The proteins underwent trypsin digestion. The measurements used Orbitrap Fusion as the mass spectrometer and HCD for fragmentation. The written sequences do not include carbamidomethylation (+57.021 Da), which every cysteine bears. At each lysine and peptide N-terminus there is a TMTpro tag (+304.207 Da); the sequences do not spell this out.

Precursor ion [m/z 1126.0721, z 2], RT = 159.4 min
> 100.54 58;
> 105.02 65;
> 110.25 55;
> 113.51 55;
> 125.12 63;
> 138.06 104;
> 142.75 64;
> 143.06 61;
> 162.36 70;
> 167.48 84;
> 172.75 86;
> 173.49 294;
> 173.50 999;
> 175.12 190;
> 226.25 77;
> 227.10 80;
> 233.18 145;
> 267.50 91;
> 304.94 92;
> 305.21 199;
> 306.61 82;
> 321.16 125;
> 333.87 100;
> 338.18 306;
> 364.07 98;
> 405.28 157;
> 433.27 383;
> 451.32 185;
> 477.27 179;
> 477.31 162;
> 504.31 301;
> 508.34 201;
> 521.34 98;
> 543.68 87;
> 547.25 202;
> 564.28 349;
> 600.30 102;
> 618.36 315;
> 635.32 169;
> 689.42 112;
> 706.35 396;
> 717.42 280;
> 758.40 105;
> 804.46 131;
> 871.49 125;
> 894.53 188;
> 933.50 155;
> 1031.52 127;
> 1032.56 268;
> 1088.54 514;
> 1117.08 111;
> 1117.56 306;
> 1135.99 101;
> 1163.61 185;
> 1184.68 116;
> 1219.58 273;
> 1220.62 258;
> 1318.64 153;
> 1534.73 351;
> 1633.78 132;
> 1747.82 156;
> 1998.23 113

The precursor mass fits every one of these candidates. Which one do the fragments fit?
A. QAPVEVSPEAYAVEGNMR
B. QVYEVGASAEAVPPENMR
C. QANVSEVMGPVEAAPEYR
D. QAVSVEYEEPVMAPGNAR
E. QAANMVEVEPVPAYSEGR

Answer: C
b and y ions with a match: 4 for A, 2 for B, 21 for C, 4 for D and 4 for E.

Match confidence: 99%
Fragment assignments:
1088.54 → y10
706.35 → y6
433.27 → b1
1534.73 → y14
564.28 → y4
618.36 → b3
1117.56 → p-NH3(2+)
338.18 → y2
504.31 → b2
717.42 → b4
1219.58 → y11
1032.56 → b7
1220.62 → b9
547.25 → y4-NH3
305.21 → cleaved tag
175.12 → y1
1163.61 → b8
635.32 → y5
405.28 → a1
1747.82 → y16
933.50 → b6
1318.64 → y12
1633.78 → y15
804.46 → b5
1031.52 → y9
321.16 → y2-NH3
689.42 → a4
1117.08 → p-H2O(2+)
227.10 → int. PE